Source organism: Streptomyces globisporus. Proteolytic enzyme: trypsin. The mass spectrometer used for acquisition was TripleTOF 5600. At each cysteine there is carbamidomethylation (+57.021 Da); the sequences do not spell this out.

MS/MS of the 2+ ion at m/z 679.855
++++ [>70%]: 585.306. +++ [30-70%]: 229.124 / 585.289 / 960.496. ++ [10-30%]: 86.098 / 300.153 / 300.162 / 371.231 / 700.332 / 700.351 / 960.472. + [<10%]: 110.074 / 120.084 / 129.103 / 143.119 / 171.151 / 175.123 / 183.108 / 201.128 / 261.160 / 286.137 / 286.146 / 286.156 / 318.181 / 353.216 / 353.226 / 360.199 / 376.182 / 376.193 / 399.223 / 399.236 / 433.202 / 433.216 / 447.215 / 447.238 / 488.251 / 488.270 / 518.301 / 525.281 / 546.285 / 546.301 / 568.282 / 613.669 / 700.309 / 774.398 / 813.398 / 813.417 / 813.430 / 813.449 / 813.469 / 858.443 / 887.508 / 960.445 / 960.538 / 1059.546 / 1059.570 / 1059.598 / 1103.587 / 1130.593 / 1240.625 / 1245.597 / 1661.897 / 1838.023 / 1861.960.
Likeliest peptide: LDAVFLDPGAGQR
Estimated probability: 99%
Alternatives: none close
Molecular formula: C60H95N17O19 | Precursor neutral mass: 1357.695 Da | Order taken from the database: G9-A10, G11-R13
Annotation: 86.098 Imm-L/I, 261.160 internal FL, 286.137 internal DAV, 286.146 y2-NH3, 300.153 b3, 318.181 internal AVF, 360.199 y3, 376.182 internal FLD, 399.223 b4, 433.202 internal DAVF, 488.251 y5, 546.285 b5, 568.282 y6-NH3, 585.306 y6, 700.332 y7, 774.398 b7, 813.417 y8, 960.496 y9, 1059.570 y10, 1130.593 y11, 1245.597 y12